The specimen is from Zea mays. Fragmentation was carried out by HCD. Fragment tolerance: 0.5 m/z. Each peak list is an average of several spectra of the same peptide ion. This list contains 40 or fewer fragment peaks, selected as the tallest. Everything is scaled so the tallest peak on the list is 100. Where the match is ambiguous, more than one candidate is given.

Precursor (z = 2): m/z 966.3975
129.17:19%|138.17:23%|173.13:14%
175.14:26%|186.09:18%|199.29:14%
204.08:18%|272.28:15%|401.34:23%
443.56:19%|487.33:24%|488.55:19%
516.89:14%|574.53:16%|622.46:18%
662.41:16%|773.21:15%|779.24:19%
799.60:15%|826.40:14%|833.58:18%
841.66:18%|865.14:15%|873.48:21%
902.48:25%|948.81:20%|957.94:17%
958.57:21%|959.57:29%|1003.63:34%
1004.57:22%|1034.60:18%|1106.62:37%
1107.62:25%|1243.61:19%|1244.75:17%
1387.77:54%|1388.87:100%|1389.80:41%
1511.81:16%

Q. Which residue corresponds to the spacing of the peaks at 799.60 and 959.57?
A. The spacing comes out at 159.97. That corresponds to cysteine (C) with carbamidomethylation, residue mass 160.03.

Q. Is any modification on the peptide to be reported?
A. Yes, the peptide carries carbamidomethylation on C9.

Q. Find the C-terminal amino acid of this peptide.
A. Residue: arginine (R).

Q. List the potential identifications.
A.
* GESNWDHFC(+57.02)HNFPER (99%)

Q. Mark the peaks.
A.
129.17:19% ?|138.17:23% ?|173.13:14% ?
175.14:26% y1|186.09:18% ?|199.29:14% ?
204.08:18% ?|272.28:15% ?|401.34:23% y3
443.56:19% ?|487.33:24% b8²⁺|488.55:19% ?
516.89:14% ?|574.53:16% ?|622.46:18% y9²⁺
662.41:16% y5|773.21:15% y11²⁺|779.24:19% ?
799.60:15% y6|826.40:14% b7|833.58:18% ?
841.66:18% ?|865.14:15% ?|873.48:21% y13²⁺
902.48:25% ?|948.81:20% ?|957.94:17% ?
958.57:21% ?|959.57:29% y7|1003.63:34% ?
1004.57:22% ?|1034.60:18% ?|1106.62:37% y8
1107.62:25% y8 13C|1243.61:19% y9|1244.75:17% y9 13C
1387.77:54% ?|1388.87:100% ?|1389.80:41% ?
1511.81:16% ?

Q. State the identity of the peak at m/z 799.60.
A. The m/z 799.60 peak is y6, meaning the last 6 residues (HNFPER), charge 1+.

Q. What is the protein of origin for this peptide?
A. 4-hydroxy-7-methoxy-3-oxo-3,4-dihydro-2H-1,4-benzoxazin-2-yl glucoside beta-D-glucosidase 2, chloroplastic (GLU2, Q41761), residues 100 to 114.

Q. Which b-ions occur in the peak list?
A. b7 and b8.